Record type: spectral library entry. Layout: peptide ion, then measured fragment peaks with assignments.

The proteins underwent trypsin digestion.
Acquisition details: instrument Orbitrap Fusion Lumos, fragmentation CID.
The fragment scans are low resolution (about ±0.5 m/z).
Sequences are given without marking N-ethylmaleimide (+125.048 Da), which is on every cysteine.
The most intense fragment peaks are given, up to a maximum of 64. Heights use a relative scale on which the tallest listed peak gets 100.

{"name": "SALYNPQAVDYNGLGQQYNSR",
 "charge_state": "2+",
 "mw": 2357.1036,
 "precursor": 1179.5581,
 "mz": [1923.72,1809.83,1691.72,1584.80,1513.69,1506.72,1489.59,1414.55,1396.82,1336.40,1299.59,1161.56,1151.26,1144.19,1143.31,1136.05,1135.10,1134.30,1121.57,1119.72,1118.15,1117.20,1116.18,1108.31,1100.39,1090.28,1080.44,1064.14,1059.47,1033.12,1023.10,1022.33,1020.24,977.44,967.40,965.32,962.28,953.20,944.29,935.51,927.25,926.23,918.62,917.87,905.16,896.26,863.85,852.10,845.18,832.00,828.05,818.92,806.11,804.80,794.96,757.31,751.04,667.11,576.96,573.05,554.98,549.15,532.21,510.97],
 "intensity": [5,27,6,7,25,7,5,53,7,7,27,100,7,7,12,23,15,13,5,6,9,7,5,16,6,7,8,7,7,9,8,20,32,9,5,8,12,6,25,6,7,8,8,9,28,6,6,35,11,5,7,5,7,5,12,5,6,12,6,5,7,6,6,6],
 "assignment": ["y17","y16","b16","","y13","b14","b14-NH3","y12","","b12","y11","","","","","y20²⁺","","","","","","","","","y19²⁺","","","","b10","","","y9","","","","y8","y17²⁺","","b9","","","b9-H2O","","","y16²⁺","","","y7","b8","","b8-NH3","","","","y6","","","y5","","","","b5","b5-NH3",""]}
Probability: 99%